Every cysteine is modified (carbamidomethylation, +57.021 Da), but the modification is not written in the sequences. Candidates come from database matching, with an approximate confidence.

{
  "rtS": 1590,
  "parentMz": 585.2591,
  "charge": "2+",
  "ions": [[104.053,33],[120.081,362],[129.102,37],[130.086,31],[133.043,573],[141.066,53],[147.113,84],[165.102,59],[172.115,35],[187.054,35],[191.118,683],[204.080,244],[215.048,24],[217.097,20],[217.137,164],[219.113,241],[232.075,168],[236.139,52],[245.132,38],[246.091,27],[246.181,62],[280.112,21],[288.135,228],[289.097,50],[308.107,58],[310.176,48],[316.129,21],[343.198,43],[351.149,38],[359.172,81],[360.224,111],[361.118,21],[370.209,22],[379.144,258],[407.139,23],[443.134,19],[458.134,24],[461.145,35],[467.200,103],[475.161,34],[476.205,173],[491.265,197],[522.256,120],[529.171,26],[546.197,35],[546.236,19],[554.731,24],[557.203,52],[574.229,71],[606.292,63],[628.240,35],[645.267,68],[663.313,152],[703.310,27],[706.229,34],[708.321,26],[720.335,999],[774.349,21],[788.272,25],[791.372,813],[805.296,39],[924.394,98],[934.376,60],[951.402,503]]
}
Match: AFCAGGDMNVK
Confidence: almost certain, 99%
Formula: C48H76N14O16S2
Mass error: +2.7 ppm
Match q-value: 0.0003
Order not shown by the fragments: A1-F2
Interpreted peaks: 104.053 immonium M; 120.081 immonium F; 129.102 y1-H2O+; 130.086 y1-NH3+; 133.043 immonium C(cam); 147.113 y1+; 191.118 a2+; 204.080 int. CA-CO; 219.113 b2+; 232.075 int. CA; 246.091 int. MN; 246.181 y2+; 280.112 int. FC-CO; 289.097 int. CAG; 308.107 int. FC; 343.198 y3-NH3+; 351.149 a3+; 360.224 y3+; 361.118 int. DMN; 379.144 b3+; 467.200 y9-H2O++; 476.205 y9++; 491.265 y4+; 606.292 y5+; 663.313 y6+; 703.310 y7-NH3+; 720.335 y7+; 774.349 y8-NH3+; 791.372 y8+; 934.376 y9-NH3+; 951.402 y9+

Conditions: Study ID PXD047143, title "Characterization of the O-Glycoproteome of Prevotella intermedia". The sample was obtained from Prevotella intermedia ATCC 25611 = DSM 20706. Peptides were generated by digestion with trypsin. Spectra were acquired by HCD fragmentation; the instrument was Orbitrap Fusion Lumos.